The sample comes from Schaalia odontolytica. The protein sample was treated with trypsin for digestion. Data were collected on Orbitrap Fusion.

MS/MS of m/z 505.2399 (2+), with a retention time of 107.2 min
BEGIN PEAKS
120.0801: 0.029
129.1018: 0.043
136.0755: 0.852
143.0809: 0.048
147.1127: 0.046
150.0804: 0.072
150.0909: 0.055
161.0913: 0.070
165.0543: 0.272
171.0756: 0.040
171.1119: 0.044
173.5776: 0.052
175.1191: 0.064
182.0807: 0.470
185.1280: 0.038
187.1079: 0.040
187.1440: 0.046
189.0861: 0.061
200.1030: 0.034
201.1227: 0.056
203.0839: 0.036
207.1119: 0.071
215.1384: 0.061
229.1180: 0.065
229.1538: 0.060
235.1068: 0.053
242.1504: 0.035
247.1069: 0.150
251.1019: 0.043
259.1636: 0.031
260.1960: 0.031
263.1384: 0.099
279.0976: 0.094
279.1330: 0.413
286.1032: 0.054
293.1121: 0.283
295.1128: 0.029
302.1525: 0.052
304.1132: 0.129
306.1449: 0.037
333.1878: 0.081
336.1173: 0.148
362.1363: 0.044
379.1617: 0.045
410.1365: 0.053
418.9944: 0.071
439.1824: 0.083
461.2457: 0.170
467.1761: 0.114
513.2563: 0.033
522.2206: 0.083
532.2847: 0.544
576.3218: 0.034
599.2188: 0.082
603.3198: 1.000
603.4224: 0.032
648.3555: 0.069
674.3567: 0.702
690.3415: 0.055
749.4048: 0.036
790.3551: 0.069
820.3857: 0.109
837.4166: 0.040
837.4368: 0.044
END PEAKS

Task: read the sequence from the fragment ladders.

With a charge of 2+, the precursor at m/z 505.2399 amounts to 1008.465 Da as a neutral molecule.

y series from the C-terminal end, starting value H2O + H+ (19.018):
y1 175.1191: +156.1013 = R
y3 333.1878: +158.0687 = a gap (could be A + S, or G + T, in either order)
y4 461.2457: +128.0579 = Q
y5 532.2847: +71.0390 = A
y6 603.3198: +71.0351 = A
y7 674.3567: +71.0369 = A
y8 837.4166: +163.0599 = Y
Subtract the last y ion from the whole peptide (MH+): 172.06 = a gap (could be D + G, in either order)

Together the steps give {172.06}YAAAQ{158.0687}R, with each open stretch written as its mass.

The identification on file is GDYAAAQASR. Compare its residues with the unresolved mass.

172.06 = GD (calculated 172.048)
158.0687 = AS (calculated 158.069)
Its calculated mass is 1008.462 Da, and the precursor gives 1008.465.

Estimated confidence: 99%
Fragment ions: y6 = 603.32, imm. Y = 136.08, y7 = 674.36, y5 = 532.28, y4 = 461.25, b3 = 336.12, y8-NH3 = 820.39, DY internal = 279.10, y3 = 333.19, YA-CO internal = 207.11, y1 = 175.12, YA internal = 235.11, AA internal = 143.08, DY-CO internal = 251.10, y8 = 837.42, YAA internal = 306.14, AQ internal = 200.10